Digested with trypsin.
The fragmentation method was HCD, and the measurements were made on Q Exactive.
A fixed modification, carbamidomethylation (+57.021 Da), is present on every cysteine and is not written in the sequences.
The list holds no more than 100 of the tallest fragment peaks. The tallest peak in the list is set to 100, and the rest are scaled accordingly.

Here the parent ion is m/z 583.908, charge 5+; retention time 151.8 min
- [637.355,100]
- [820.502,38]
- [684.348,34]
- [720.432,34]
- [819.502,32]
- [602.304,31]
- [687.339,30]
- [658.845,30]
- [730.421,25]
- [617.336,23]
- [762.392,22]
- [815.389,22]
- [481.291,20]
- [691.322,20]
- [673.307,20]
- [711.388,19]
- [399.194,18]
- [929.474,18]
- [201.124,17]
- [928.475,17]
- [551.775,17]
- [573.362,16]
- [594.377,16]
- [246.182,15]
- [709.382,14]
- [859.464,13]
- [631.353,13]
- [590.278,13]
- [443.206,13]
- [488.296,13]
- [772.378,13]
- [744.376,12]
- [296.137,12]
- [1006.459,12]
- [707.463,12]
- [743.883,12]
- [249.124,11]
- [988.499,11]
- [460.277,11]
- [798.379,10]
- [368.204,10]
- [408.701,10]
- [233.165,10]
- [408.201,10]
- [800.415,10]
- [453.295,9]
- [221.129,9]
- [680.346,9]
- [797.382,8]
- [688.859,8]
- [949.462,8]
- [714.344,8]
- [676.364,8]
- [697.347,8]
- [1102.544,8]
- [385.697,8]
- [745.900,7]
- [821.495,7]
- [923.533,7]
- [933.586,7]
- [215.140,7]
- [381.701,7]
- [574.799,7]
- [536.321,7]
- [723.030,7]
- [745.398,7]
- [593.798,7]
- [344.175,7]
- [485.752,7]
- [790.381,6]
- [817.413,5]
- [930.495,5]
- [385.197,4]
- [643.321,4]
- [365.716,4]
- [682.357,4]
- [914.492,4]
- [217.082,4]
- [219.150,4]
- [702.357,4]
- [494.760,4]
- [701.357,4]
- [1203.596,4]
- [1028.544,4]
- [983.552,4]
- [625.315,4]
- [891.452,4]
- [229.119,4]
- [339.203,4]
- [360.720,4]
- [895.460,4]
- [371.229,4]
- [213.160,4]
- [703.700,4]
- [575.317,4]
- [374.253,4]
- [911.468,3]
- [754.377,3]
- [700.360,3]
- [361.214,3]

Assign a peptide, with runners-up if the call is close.
ASHFFTVTDPRNILLTNEQ(deam)LENARK, 0.99

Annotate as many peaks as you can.
y16+++ at 637.355, y10++ at 602.304, b12++ at 687.339, y11++ at 658.845, y6 at 730.421, y5 at 617.336, a7 at 762.392, PRNI internal at 481.291, b6 at 691.322, b6-H2O at 673.307, TV internal at 201.124, y9++ at 551.775, PRNIL internal at 594.377, y18+++ at 709.382, y7 at 859.464, b5 at 590.278, b4 at 443.206, y4 at 488.296, b7-H2O at 772.378, b3 at 296.137, b9 at 1006.459, PRNILL internal at 707.463, b13++ at 743.883, FT internal at 249.124, y8 at 988.499, PRN internal at 368.204, b14++ at 800.415, FT-CO internal at 221.129, y9 at 1102.544, LT internal at 215.140, y10-NH3++ at 593.798, y8-H2O++ at 485.752, b7 at 790.381, y6++ at 365.716, TD internal at 217.082, y8++ at 494.760, y10 at 1203.596, b8 at 891.452, y3 at 374.253

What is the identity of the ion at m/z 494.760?
The signal at m/z 494.760 is annotated y8++: the last 8 residues (EQLENARK), charge 2+.

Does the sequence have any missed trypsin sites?
No cut occurred after R11 and R24, so the count is 2.